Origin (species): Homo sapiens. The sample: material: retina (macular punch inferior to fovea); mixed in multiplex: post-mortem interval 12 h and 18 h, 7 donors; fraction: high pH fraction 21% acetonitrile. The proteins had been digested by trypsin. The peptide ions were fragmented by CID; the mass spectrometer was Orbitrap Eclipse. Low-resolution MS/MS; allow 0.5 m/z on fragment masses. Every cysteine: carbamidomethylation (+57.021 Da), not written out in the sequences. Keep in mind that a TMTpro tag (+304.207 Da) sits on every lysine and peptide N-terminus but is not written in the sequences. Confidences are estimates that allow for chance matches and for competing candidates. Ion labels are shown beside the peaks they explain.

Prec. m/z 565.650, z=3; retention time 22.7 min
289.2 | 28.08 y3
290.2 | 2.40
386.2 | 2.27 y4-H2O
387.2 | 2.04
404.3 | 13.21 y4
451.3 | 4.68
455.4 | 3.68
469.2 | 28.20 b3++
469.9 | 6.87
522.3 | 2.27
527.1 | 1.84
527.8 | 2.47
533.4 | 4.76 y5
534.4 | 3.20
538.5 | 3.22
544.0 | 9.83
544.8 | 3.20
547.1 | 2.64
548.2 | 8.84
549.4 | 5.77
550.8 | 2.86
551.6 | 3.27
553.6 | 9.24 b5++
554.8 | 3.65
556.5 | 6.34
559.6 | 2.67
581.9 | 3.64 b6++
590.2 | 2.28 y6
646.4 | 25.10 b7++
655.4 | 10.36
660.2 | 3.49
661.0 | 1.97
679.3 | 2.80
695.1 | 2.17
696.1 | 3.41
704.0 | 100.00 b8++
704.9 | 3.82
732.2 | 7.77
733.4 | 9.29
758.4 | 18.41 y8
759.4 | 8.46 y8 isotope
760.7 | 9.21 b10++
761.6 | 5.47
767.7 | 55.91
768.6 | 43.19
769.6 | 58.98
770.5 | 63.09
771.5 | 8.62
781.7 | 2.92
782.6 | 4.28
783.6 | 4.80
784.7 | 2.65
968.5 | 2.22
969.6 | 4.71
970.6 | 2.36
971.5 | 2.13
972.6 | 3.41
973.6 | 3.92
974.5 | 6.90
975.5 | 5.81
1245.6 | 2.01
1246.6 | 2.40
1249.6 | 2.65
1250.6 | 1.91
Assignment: AKEPAGEN(deam)GGR (99%)
Modifications: deamidation on N8; Molecular formula: C59[13C]14H121N17[15N]4O24; Matched intensity: 38%; Protein: NADPH--cytochrome P450 reductase (POR, P16435); Neutral mass: 1693.928 Da; Order taken from the database: A1-E3, P4-A5